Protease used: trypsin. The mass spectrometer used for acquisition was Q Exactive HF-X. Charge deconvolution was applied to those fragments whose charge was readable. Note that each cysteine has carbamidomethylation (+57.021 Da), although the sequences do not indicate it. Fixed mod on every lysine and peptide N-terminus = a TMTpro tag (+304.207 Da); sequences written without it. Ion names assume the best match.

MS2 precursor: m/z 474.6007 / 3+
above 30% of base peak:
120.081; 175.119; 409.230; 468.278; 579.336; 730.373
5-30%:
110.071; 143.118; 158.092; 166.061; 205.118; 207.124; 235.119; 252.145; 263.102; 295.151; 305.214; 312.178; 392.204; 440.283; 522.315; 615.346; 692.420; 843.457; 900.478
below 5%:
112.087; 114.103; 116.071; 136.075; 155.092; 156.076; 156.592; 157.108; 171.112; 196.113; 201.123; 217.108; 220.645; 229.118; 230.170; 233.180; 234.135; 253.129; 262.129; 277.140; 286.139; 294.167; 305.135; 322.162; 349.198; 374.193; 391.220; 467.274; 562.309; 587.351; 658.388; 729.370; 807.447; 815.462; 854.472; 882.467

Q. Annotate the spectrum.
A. 110.071 = imm H, 112.087 = imm R-17, 120.081 = imm F, 136.075 = imm Y, 143.118 = internal LG-28, 156.592 = y2(2+), 157.108 = y1-18, 158.092 = y1-17, 171.112 = internal LG, 175.119 = y1, 201.123 = internal DL-28, 205.118 = y3(2+), 207.124 = internal PH-28, 229.118 = internal DL, 235.119 = internal PH, 263.102 = internal FD, 286.139 = internal DLG, 294.167 = y2-18, 295.151 = y2-17, 305.214 = intact tag, 312.178 = y2, 391.220 = y3-18, 392.204 = y3-17, 409.230 = y3, 440.283 = a1, 468.278 = b1, 522.315 = y4, 562.309 = y5-17, 579.336 = y5, 587.351 = a2, 615.346 = b2, 692.420 = y6, 730.373 = b3, 807.447 = y7, 815.462 = a4, 843.457 = b4, 882.467 = b5-18, 900.478 = b5

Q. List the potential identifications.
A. {"YFDLGLPHR": "almost certain, 99%"}